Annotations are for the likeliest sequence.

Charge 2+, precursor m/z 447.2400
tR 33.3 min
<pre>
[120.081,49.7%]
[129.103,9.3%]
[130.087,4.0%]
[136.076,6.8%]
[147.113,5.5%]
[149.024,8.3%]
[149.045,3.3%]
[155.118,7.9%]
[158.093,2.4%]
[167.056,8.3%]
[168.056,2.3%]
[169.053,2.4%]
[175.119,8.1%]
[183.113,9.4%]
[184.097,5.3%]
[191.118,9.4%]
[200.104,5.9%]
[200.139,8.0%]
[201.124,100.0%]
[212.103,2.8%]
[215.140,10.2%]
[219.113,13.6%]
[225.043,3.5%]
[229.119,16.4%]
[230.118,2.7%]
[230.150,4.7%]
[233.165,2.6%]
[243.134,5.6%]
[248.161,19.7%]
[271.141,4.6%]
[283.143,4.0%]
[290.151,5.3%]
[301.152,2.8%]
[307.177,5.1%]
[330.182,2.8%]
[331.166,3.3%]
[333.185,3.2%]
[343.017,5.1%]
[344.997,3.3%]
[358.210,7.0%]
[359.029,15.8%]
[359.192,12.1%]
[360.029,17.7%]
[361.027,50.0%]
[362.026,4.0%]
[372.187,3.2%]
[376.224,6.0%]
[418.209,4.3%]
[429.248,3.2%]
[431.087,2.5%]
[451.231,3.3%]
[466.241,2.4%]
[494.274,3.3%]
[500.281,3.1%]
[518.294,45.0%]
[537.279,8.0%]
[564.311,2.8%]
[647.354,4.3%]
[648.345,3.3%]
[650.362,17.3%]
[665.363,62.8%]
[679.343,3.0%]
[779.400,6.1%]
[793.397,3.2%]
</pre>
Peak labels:
- y(1) +K, 147.113
- y(2) +T, 248.161
- y(3) +Q, 376.224
- y(5) +AA, 518.294
- y(6) +F, 665.363
- y(6)(2+), 333.185
- b(2) +N(+0.98)L, 229.119
- y(1)-18, 129.103
- y(1)-17, 130.087
- y(2)-18, 230.150
- y(3)-18, 358.210
- y(3)-17, 359.192
- y(4)-18, 429.248
- y(5)-18, 500.281
- y(6)-18, 647.354
- a(2), 201.124
- int(FA-28), 191.118
- int(AQ), 200.104
- int(FA), 219.113
- int(AAQ), 271.141
- int(AQT-18), 283.143
- int(FAA), 290.151
- int(AQT), 301.152
- int(AAQT), 372.187
- int(FAAQ), 418.209
- F immonium, 120.081
Best hit: N(+0.98)LFAAQTK
Match probability: 99%
Mods: deamidation on N1; Monoisotopic mass: 892.4654 Da; Mass error: +0.0 ppm; Intensity explained: 61%; Protein match: Rab11 family-interacting protein 4 (RAB11FIP4, Q86YS3); Residues: 577-584; Taxon: Homo sapiens; Neutral mass: 892.465 Da; Stretches of unproven order: N1-L2

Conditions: Sample: Homo sapiens. Peptides were produced with trypsin as the protease. The fragments were produced by HCD.